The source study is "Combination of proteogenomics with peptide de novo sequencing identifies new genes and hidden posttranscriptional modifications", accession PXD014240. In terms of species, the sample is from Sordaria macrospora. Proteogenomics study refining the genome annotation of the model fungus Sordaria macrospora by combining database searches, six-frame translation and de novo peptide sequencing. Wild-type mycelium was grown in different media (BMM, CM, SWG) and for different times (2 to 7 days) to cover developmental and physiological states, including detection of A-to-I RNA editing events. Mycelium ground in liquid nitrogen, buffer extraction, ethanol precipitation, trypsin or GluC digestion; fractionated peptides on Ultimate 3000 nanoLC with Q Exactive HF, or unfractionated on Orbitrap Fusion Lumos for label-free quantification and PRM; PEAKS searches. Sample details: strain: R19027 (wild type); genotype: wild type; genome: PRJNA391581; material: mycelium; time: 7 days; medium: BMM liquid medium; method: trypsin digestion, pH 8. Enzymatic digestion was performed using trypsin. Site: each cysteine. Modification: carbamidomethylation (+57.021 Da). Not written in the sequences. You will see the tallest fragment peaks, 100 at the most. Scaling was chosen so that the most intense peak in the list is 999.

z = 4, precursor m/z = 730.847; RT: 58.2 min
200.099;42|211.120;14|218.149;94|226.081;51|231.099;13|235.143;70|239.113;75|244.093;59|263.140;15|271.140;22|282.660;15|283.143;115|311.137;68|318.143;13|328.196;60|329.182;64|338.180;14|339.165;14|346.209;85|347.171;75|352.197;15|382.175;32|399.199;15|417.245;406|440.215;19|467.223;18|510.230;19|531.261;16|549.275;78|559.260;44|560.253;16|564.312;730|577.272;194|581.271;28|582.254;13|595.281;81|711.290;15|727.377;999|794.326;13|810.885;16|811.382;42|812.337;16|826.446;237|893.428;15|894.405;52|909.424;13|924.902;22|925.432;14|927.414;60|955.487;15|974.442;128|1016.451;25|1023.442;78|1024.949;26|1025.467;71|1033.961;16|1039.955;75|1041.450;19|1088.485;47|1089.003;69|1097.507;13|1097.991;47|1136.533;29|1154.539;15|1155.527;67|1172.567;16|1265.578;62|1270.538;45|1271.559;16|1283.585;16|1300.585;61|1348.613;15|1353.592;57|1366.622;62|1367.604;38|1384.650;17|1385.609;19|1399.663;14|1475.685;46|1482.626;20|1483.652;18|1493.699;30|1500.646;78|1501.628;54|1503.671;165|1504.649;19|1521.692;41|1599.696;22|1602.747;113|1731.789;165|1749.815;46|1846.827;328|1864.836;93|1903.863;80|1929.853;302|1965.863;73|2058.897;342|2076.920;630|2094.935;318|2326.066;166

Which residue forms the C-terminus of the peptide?
It is lysine (K).

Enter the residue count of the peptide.
25 residues in total.

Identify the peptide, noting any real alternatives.
ENLTHPGYELETHVEDTEVYFAQAK
Posterior probability: 99%
Alternatives: nothing close

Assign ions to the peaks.
727.377 [y6], 564.312 [y5], 2076.920 [b18-H2O], 417.245 [y4], 1846.827 [b16-H2O], 2094.935 [b18], 826.446 [y7], 577.272 [b5-H2O], 2326.066 [y20], 1503.671 [b13-H2O], 1731.789 [b15-H2O], 974.442 [b17-H2O²⁺], 283.143 [internal YF-CO], 1602.747 [b14-H2O], 218.149 [y2], 1864.836 [b16], 346.209 [y3], 595.281 [b5], 1023.442 [b9-H2O], 347.171 [internal FAQ], 239.113 [internal TH], 1965.863 [b17], 235.143 [internal VY-CO], 311.137 [internal YF], 329.182 [a3], 1265.578 [b11-H2O], 1366.622 [b12-H2O], 1300.585 [y11], 328.196 [y3-H2O], 244.093 [b2], 894.405 [b8-H2O], 226.081 [b2-H2O], 1088.485 [b19-H2O²⁺], 1749.815 [b15], 1521.692 [b13], 1367.604 [b12-NH3], 382.175 [internal YFA], 1493.699 [a13], 1136.533 [b10-H2O], 271.140 [internal AQA], 510.230 [internal YFAQ], 440.215 [b4-H2O], 1041.450 [b9], 1504.649 [b13-NH3], 467.223 [internal ETHV], 1384.650 [b12], 810.885 [b14²⁺], 1283.585 [b11], 282.660 [y5²⁺], 263.140 [internal VY], 955.487 [y8], 1154.539 [b10], 352.197 [internal LTH], 339.165 [b3-H2O], 211.120 [internal TH-CO], 338.180 [internal THV], 925.432 [b24³⁺], 1399.663 [y12], 231.099 [internal ET], 1097.507 [b19²⁺], 318.143 [internal PGY]

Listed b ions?
b2, b5, b9, b10, b11, b12, b13, b14, b15, b16, b17, b18, b19 and b24.

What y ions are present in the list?
y2, y3, y4, y5, y6, y7, y8, y11, y12 and y20.

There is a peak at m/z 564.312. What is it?
The identity of the m/z 564.312 peak is y5: the last 5 residues (FAQAK), charge 1+.

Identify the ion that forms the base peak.
The peak at m/z 727.377 is y6: the last 6 residues (YFAQAK), charge 1+.